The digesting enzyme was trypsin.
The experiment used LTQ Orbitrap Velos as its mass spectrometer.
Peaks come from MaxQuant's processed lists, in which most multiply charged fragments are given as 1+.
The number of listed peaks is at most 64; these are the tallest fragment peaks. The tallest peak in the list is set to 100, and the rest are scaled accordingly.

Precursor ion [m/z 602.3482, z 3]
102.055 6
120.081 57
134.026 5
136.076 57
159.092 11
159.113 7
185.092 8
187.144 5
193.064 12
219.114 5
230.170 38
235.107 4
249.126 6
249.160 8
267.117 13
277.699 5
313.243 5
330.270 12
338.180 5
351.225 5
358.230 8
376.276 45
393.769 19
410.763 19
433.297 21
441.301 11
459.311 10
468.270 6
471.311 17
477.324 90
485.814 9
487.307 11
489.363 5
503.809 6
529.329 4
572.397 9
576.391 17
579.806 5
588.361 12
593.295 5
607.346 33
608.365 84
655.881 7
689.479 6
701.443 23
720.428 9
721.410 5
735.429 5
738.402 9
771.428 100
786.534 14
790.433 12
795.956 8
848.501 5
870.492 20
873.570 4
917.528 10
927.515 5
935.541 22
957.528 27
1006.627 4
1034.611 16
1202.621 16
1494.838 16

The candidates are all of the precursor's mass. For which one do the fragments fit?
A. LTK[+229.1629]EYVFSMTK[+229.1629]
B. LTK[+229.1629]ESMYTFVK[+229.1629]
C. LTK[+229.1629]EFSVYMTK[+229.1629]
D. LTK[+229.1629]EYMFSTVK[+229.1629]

LTK[+229.1629]EFSVYMTK[+229.1629], candidate C.

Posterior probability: 99%
Assignments: y1 = 376.276, y2 = 477.324, y3 = 608.365, y4 = 771.428, y5 = 870.492, y6 = 957.528, y9 2+ = 795.956, b3 = 572.397, b4 = 701.443, b4 2+ = 351.225, b5 = 848.501, b6 = 935.541, b6 2+ = 468.270, b7 = 1034.611, y2-H2O = 459.311, b3-H2O 2+ = 277.699, b6-H2O = 917.528, a2 = 187.144, int. FS = 235.107, int. K[+229.1629]E = 487.307, int. TK[+229.1629]E = 588.361, int. K[+229.1629]EFS = 721.410, int. TK[+229.1629]EF = 735.429, imm(E) = 102.055, imm(F) = 120.081, imm(Y) = 136.076, cleaved tag = 230.170